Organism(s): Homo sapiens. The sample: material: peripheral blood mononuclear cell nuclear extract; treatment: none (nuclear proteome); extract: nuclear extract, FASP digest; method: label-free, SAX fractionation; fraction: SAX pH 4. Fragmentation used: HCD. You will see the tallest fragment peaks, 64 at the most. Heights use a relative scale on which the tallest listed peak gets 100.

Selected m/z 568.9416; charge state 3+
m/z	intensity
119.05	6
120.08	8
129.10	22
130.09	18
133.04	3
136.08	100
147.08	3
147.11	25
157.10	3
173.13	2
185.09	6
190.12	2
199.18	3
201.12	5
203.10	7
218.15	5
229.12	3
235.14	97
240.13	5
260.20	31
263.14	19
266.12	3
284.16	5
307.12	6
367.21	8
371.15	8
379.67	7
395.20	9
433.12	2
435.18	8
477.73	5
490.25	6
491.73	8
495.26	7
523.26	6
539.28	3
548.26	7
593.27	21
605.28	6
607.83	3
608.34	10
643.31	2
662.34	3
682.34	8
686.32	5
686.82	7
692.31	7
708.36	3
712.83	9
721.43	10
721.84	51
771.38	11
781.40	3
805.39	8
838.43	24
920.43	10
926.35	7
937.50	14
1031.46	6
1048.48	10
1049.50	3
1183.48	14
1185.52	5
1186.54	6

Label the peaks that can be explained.
y1 +K: 147.11
y2 +I: 260.20
y4 +DD: 490.25
y5 +D: 605.28
y6 +S: 692.31
y7 +L: 805.39
y8 +D: 920.43
y9 +Q: 1048.48
y10(2+) +H: 593.27
y12(2+) +SV: 686.32
y13(2+) +A: 721.84
y14(2+) +V: 771.38
b2 +YV: 263.14
y1-H2O: 129.10
y1-NH3: 130.09
y9-NH3: 1031.46
y13-H2O(2+): 712.83
a2: 235.14
int. LS-CO: 173.13
int. LS: 201.12
int. DL: 229.12
int. HQ: 266.12
int. ASVH: 395.20
int. SDDD: 433.12
immonium Y: 136.08
y12(2+) isotope: 686.82

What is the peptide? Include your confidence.
YVASVHQDLSDDDIK [0.99]

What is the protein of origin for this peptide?
Poly(U)-binding-splicing factor PUF60 (PUF60, Q9UHX1), residues 229 to 243.